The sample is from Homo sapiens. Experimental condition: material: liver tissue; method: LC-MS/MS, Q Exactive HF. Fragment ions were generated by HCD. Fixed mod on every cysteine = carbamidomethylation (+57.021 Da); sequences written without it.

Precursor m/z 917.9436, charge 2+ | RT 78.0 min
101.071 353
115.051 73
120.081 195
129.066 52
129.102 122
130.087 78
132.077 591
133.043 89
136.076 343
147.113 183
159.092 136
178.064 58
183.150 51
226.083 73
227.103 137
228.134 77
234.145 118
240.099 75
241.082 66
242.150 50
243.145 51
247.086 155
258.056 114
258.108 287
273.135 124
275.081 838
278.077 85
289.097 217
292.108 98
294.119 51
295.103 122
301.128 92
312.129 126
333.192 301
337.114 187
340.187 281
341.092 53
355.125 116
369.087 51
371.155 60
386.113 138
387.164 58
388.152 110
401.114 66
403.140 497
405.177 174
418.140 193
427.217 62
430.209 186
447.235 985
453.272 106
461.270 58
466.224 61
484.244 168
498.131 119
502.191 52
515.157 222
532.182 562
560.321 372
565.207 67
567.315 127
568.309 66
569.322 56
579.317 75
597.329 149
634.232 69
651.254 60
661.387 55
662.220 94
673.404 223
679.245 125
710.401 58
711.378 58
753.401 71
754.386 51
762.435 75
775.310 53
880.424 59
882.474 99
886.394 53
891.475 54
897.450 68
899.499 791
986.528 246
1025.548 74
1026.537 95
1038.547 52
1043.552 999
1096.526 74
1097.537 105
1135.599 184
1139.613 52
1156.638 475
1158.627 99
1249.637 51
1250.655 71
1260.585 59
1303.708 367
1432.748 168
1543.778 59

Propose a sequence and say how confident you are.
- NCQEFLGSPELINWK [99%]

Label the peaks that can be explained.
  101.071 imm Q
  120.081 imm F
  129.102 y1-H2O
  130.087 y1-NH3
  133.043 imm C(cam)
  147.113 y1
  159.092 imm W
  227.103 int. PE
  228.134 int. IN
  240.099 int. QE-H2O
  247.086 a2
  258.056 b2-NH3
  258.108 int. QE
  273.135 int. NW-CO
  275.081 b2
  289.097 int. CQ
  301.128 int. NW
  333.192 y2
  340.187 int. PEL
  371.155 int. GSPE
  386.113 b3-NH3
  387.164 int. QEF-H2O
  403.140 b3
  405.177 int. QEF
  418.140 int. CQE
  427.217 int. SPEL
  430.209 y3-NH3
  447.235 y3
  453.272 int. PELI
  515.157 b4-NH3
  532.182 b4
  560.321 y4
  565.207 int. CQEF
  567.315 int. PELIN
  651.254 a5
  662.220 b5-NH3
  673.404 y5
  679.245 b5
  775.310 b6-NH3
  882.474 y7-NH3
  899.499 y7
  986.528 y8
  1025.548 y9-H2O
  1043.552 y9
  1139.613 y10-NH3
  1156.638 y10
  1303.708 y11
  1432.748 y12
  1543.778 y13-NH3

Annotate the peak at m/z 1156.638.
For m/z 1156.638, the assignment is y10: the last 10 residues (LGSPELINWK), charge 1+.

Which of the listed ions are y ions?
y1, y2, y3, y4, y5, y7, y8, y9, y10, y11 and y12.